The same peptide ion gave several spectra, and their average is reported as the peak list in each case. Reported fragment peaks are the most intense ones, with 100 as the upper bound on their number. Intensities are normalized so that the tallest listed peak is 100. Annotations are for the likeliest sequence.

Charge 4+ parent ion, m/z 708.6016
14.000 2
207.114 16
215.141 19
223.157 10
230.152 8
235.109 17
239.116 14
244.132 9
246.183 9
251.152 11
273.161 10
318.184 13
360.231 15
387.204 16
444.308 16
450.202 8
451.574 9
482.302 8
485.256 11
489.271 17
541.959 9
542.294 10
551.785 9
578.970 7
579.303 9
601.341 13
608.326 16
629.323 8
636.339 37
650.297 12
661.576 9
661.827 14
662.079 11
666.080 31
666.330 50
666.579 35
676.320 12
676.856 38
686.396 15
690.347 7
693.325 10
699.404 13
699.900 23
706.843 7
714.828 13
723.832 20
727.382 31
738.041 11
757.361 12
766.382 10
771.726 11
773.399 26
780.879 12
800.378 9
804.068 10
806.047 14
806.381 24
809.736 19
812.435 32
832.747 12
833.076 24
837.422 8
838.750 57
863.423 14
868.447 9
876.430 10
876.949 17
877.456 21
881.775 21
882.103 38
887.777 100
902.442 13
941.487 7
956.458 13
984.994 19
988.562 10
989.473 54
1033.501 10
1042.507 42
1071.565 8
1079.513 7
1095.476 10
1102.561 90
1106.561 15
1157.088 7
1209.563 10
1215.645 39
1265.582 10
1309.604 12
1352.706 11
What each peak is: {"246.183": "y2 +VK", "360.231": "y3 +N", "489.271": "y4 +E", "636.339": "y5 +F", "773.399": "y6 +H", "387.204": "y6++", "902.442": "y7 +E", "989.473": "y8 +S", "1102.561": "y9 +L", "551.785": "y9++", "1215.645": "y10 +I", "608.326": "y10++", "1352.706": "y11 +H", "676.856": "y11++", "451.574": "y11+++", "727.382": "y12++ +T", "485.256": "y12+++", "812.435": "y14++ +GL", "541.959": "y14+++", "876.949": "y15++ +E", "941.487": "y16++ +E", "984.994": "y17++ +S", "1042.507": "y18++ +D", "1106.561": "y19++ +K", "738.041": "y19+++", "1157.088": "y20++ +T", "771.726": "y20+++", "809.736": "y21+++ +N", "838.750": "y22+++ +S", "629.323": "y22++++", "887.777": "y23+++ +F", "666.080": "y23++++", "318.184": "b3 +GIF", "863.423": "b8", "1079.513": "b10 +SE", "1265.582": "b12 +EG", "868.447": "y15-NH3++", "1033.501": "y18-H2O++", "800.378": "b15-NH3++", "207.114": "internal FS-CO", "215.141": "internal LT", "223.157": "internal HI-CO", "230.152": "internal TK", "235.109": "internal FS", "239.116": "internal TH", "244.132": "internal KD", "251.152": "internal HI", "450.202": "internal FSNT", "542.294": "y14+++ iso1", "666.330": "y23++++ iso1", "666.579": "y23++++ iso2", "877.456": "y15++ iso1"}
Top hit: GIFSNTKDSEEGLTHILSEHFENVK, probability 0.99
Mods: none
Molecular formula: C124H191N33O43
Share of listed intensity explained: 70%
Bond coverage: 22 of 24
Protein match: Putative uncharacterized protein YbcY (ybcY, P77460)
Protein positions: 154-178
Order not fixed by the main ion series: G1-I2, V24-K25

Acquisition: The biological material was derived from Escherichia coli. Precursors were fragmented using HCD.